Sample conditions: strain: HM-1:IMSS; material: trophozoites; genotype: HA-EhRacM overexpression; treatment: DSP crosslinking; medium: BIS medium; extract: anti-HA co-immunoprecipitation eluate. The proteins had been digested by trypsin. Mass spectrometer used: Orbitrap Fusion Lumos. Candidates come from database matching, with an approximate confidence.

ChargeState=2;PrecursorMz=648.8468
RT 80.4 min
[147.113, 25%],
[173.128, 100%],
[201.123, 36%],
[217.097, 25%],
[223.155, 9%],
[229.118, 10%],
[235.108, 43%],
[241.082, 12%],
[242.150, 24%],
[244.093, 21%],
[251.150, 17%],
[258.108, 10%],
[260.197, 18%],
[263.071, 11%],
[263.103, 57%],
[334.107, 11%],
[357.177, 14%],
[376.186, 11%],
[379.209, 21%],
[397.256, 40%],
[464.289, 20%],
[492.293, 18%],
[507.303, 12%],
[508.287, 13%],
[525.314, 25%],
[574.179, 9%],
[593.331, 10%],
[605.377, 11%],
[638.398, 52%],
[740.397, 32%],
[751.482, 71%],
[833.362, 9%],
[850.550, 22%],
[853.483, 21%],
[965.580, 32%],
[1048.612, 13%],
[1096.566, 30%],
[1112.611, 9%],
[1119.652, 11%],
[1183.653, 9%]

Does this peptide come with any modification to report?
No modification to report.

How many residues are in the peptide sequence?
Residue count: 11.

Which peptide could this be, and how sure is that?
1) SIDQIFEFGIK, firm

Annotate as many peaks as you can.
147.113: y1, 173.128: a2, 201.123: b2, 260.197: y2, 357.177: internal IDQ, 464.289: y4, 593.331: y5, 740.397: y6, 853.483: y7, 1096.566: y9